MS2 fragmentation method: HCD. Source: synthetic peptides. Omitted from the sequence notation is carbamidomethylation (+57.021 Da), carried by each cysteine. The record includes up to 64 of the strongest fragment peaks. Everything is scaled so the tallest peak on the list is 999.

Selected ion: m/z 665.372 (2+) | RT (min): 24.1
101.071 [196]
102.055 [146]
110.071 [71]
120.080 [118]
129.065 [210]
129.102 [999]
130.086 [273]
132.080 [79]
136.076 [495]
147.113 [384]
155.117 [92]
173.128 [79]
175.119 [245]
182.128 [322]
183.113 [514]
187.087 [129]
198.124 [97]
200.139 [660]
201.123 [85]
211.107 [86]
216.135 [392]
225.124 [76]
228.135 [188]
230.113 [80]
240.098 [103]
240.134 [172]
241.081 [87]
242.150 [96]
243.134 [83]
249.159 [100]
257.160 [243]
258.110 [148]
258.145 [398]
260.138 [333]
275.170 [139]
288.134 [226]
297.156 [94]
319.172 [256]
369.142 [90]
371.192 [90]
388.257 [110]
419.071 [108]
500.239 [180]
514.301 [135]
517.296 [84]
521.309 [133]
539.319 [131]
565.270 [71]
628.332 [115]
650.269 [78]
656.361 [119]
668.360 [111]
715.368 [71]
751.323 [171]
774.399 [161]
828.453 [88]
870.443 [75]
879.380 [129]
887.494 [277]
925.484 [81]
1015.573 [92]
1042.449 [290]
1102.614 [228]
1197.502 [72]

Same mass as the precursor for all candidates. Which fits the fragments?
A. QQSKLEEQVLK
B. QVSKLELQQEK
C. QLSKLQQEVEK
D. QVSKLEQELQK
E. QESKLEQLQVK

D - QVSKLEQELQK.

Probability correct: 99%
Peak labels: 147.113 [y1] | 275.170 [y2] | 388.257 [y3] | 517.296 [y4] | 774.399 [y6] | 887.494 [y7] | 1015.573 [y8] | 1102.614 [y9] | 228.135 [b2] | 129.102 [y1-H2O] | 130.086 [y1-NH3] | 257.160 [y2-H2O] | 258.145 [y2-NH3] | 628.332 [y5-NH3] | 211.107 [b2-NH3] | 297.156 [b3-H2O] | 539.319 [b5-NH3] | 668.360 [b6-NH3] | 101.071 [a1] | 200.139 [a2] | 656.361 [precursor-H2O 2+] | 371.192 [LEQ internal] | 500.239 [LEQE internal] | 102.055 [imm(E)]